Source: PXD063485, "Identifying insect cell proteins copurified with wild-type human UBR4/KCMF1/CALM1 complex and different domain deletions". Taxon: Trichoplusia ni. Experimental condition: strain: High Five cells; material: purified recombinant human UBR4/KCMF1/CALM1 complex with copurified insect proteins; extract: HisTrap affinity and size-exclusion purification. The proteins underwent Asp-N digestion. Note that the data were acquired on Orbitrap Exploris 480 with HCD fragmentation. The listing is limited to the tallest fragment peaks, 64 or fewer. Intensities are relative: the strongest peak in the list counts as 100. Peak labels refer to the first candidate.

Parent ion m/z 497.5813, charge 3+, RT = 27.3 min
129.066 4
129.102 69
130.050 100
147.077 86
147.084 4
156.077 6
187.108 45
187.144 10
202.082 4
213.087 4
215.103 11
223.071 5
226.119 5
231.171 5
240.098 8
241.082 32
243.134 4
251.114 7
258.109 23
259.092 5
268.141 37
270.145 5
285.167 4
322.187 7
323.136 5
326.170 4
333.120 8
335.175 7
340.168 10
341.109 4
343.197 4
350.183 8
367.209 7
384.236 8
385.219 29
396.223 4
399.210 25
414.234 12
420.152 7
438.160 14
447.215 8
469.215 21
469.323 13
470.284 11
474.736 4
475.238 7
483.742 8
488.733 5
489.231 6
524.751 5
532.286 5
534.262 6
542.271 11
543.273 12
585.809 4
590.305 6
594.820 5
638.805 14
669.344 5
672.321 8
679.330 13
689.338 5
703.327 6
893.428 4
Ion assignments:
147.08 y1 +Q
474.74 y8(2+)
215.10 b2 +DV
343.20 b3 +K
414.23 b4 +A
543.27 b5 +E
672.32 b6 +E
129.07 y1-H2O
130.05 y1-NH3
258.11 y2-H2O
259.09 y2-NH3
326.17 b3-NH3
396.22 b4-H2O
187.11 a2
Candidate peptides:
#1 DVKAEEKNSTLEQ (confidence 0.99)
Molecular formula: C61H103N17O26
Calculated monoisotopic mass: 1489.7260 Da
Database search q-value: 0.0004
Protein: Biorientation of chromosomes in cell division protein 1-like 1 isoform X1 (LOC113494958, A0A7E5VM79)
Protein positions: 182-194
Taxon: Trichoplusia ni
Neutral mass: 1489.722 Da
Residues whose order the peaks leave open: D1-V2, K7-E12